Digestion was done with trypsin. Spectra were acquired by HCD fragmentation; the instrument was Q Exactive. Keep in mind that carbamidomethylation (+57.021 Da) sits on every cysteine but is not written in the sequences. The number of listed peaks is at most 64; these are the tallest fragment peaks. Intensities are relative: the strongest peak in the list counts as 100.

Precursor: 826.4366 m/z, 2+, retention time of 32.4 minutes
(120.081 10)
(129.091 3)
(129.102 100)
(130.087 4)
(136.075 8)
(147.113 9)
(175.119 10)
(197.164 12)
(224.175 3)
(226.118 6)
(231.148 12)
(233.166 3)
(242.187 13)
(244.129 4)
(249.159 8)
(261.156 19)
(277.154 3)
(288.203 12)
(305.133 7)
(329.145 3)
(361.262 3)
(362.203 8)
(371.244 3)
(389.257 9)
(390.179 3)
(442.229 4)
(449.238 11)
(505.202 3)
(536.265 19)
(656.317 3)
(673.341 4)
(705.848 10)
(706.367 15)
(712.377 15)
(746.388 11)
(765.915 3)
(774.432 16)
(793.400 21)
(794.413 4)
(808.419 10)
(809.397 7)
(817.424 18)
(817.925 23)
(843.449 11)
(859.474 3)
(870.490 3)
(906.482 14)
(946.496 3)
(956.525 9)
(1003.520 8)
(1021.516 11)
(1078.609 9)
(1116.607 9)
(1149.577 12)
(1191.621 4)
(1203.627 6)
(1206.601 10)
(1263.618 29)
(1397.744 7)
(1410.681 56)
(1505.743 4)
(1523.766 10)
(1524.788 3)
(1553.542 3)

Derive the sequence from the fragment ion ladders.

Precursor at m/z 826.4366 and 2+, hence neutral mass 1650.859 Da.

y ions, from the C-terminus, starting at water plus a proton (19.018):
y1 147.113: +128.095 = K
y2 261.156: +114.043 = N
y3 362.203: +101.047 = T
y4 449.238: +87.035 = S
y5 536.265: +87.027 = S
y7 706.367: +170.102 = a gap that could be A + V, or G + L/I
y8 793.400: +87.033 = S
y9 906.482: +113.082 = L/I
y10 1021.516: +115.034 = D
y? 1149.577: +128.061 = a gap that could be Q, or A + G
y? 1206.601: +57.024 = G
y? 1263.618: +57.017 = G
y? 1410.681: +147.063 = F
y? 1523.766: +113.085 = L/I
Remaining mass between the last y ion and MH+: 128.10 = K

With a proton (1.007) as the starting point, the b ladder from the N-terminus reads:
b2 242.187: +241.180 = a gap that could be K + L/I
b3 389.257: +147.070 = F
b? 746.388: +357.131 = a gap that this step does not resolve
b? 859.474: +113.086 = L/I
b? 946.496: +87.022 = S
b? 1003.520: +57.024 = G
b? 1116.607: +113.087 = L/I
b? 1203.627: +87.020 = S
b? 1505.743: +302.116 = a gap that this step does not resolve
From the last b ion to the whole peptide (MH+ - H2O): 128.11 = K

These steps get as far as KLFGG[128.061]DLSGLSSTNK, leaving the gaps open. I and L are not distinguished.

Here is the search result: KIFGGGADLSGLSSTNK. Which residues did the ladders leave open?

128.061: GA, 128.059 by calculation
Whole peptide: calculated 1650.858 Da, measured 1650.859.

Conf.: near certain
Assigned peaks: 147.11 = y1 +K; 261.16 = y2 +N; 362.20 = y3 +T; 449.24 = y4 +S; 536.27 = y5 +S; 706.37 = y7 +GL; 793.40 = y8 +S; 906.48 = y9 +L; 1021.52 = y10 +D; 1149.58 = y12 +GA; 1206.60 = y13 +G; 1263.62 = y14 +G; 1410.68 = y15 +F; 705.85 = y15++; 1523.77 = y16 +I; 242.19 = b2 +KI; 389.26 = b3 +F; 746.39 = b8; 859.47 = b9 +L; 946.50 = b10 +S; 1003.52 = b11 +G; 1116.61 = b12 +L; 1203.63 = b13 +S; 1505.74 = b16 +STN; 129.10 = y1-H2O; 130.09 = y1-NH3; 244.13 = y2-NH3; 224.18 = b2-H2O; 371.24 = b3-H2O; 361.26 = a3; 817.42 = parent-H2O++; 817.93 = parent-NH3++; 120.08 = imm F